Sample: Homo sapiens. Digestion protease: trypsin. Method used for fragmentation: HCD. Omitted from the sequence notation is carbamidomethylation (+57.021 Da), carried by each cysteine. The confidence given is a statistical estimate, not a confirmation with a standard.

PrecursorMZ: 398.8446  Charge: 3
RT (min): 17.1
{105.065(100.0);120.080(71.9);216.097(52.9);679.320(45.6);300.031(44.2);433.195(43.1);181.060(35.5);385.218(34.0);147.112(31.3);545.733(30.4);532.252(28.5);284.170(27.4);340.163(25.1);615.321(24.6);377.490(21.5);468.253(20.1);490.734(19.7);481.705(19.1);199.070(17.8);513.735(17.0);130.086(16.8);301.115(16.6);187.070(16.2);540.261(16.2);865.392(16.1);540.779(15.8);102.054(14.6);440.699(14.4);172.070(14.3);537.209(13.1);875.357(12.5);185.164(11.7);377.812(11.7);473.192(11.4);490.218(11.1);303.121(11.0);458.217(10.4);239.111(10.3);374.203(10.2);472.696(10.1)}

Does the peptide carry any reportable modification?
Yes. To be listed: oxidation on M7.

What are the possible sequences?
{"SQNGEFM(ox)THK": 0.99}

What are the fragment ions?
147.112 is y1, 284.170 is y2, 385.218 is y3, 532.252 is y4, 679.320 is y5, 340.163 is y5(2+), 433.195 is y7(2+), 490.218 is y8(2+), 216.097 is b2, 130.086 is y1-17, 468.253 is y4-64, 615.321 is y5-64, 458.217 is y8-64(2+), 481.705 is y8-17(2+), 545.733 is y9-17(2+), 199.070 is b2-17, 172.070 is internal NG, 187.070 is internal GE, 239.111 is internal TH, 301.115 is internal NGE, 102.054 is Imm-E, 120.080 is Imm-F

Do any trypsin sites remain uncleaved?
It has none.